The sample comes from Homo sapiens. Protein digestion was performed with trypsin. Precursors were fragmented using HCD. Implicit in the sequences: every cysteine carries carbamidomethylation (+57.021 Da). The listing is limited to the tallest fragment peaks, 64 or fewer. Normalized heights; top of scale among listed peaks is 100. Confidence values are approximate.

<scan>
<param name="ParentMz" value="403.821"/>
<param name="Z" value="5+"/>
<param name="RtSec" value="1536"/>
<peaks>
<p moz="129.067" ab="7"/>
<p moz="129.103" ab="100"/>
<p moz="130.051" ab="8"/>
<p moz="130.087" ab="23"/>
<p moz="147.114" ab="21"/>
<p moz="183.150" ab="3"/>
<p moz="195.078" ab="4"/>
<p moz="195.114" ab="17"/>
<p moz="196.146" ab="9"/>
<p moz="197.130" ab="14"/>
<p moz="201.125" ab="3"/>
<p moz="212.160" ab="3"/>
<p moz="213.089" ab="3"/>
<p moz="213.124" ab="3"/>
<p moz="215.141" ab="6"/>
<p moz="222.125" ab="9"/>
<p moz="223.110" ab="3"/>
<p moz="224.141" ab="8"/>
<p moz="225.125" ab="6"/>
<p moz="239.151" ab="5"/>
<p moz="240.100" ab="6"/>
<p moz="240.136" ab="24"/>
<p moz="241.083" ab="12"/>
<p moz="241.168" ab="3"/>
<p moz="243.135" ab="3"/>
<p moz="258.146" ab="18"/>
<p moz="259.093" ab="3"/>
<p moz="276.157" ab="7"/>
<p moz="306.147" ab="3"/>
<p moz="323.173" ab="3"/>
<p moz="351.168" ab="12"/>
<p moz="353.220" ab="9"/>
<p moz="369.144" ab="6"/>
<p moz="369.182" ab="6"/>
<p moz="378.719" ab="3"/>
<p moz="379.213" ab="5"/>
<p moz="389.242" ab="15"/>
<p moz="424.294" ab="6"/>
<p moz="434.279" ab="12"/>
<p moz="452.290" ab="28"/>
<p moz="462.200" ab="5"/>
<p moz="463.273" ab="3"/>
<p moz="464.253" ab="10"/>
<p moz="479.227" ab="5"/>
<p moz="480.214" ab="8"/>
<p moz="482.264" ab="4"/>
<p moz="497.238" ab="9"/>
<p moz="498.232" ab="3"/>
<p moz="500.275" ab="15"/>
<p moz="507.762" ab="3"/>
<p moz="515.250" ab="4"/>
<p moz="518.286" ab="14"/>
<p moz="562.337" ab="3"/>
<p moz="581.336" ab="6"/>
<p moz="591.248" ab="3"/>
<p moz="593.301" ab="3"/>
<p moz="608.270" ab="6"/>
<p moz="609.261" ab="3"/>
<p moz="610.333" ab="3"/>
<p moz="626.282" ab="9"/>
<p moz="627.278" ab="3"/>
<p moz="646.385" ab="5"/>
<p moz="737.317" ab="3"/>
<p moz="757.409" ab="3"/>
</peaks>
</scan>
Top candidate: QLKVEEQKEEQKELEK, probability 0.90
Chemical formula: C86H147N23O32; Monoisotopic mass: 2014.0582 Da; Intensity explained: 51%; Cleavages seen: 5 of 15; Source protein: Cell division cycle and apoptosis regulator protein 1 (CCAR1, Q8IX12); Taxon: Homo sapiens; Neutral mass: 2014.069 Da
Assignments: 147.114 = y1 +K | 276.157 = y2 +E | 389.242 = y3 +L | 518.286 = y4 +E | 646.385 = y5 +K | 129.103 = y1-H2O | 130.087 = y1-NH3 | 258.146 = y2-H2O | 500.275 = y4-H2O | 757.409 = y6-NH3 | 378.719 = y6-H2O²⁺ | 379.213 = y6-NH3²⁺ | 507.762 = y8-H2O²⁺ | 224.141 = b2-H2O | 225.125 = b2-NH3 | 353.220 = b3-NH3 | 452.290 = b4-NH3 | 581.336 = b5-NH3 | 515.250 = int EEQK